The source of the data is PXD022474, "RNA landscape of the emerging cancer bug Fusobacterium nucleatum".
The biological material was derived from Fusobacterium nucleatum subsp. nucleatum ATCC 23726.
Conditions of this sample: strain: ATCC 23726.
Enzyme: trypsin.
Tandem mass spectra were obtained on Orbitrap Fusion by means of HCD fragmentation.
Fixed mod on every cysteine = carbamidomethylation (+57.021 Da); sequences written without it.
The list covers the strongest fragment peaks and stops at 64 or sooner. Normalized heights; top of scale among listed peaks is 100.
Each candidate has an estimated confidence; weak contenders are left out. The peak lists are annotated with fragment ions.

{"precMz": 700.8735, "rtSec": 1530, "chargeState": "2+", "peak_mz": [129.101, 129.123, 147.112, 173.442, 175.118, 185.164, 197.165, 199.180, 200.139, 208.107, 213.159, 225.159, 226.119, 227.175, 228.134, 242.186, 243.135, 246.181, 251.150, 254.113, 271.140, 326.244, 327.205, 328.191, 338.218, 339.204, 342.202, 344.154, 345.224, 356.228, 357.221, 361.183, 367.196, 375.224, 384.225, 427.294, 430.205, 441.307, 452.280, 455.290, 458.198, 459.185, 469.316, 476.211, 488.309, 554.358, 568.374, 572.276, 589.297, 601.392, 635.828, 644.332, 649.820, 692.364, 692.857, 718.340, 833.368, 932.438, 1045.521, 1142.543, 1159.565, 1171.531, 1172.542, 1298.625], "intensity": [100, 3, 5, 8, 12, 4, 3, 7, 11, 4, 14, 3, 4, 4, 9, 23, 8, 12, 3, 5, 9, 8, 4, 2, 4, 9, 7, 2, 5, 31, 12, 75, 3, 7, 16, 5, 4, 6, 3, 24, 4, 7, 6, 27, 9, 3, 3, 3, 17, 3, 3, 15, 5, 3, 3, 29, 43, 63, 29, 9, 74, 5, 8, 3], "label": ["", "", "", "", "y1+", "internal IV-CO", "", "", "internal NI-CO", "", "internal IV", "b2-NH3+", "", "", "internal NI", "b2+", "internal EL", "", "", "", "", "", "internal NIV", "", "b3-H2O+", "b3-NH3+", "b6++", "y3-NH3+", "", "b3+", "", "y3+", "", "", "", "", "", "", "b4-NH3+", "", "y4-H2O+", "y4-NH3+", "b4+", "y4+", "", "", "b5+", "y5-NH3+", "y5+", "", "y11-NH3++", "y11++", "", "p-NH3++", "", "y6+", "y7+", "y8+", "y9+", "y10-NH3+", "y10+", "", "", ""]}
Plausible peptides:
1) IKNIVDELN[Deamidated]GER [99%]
Modifications: deamidation on N9
Chemical formula: C59H101N17O22
Monoisotopic mass: 1399.7307 Da
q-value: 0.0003
Protein: Transcription termination/antitermination protein NusA (nusA, D5RDJ3)
Protein positions: 265-276
Protein's organism: Fusobacterium nucleatum
Measured neutral mass: 1399.732 Da
Residues whose order the peaks leave open: G10-E11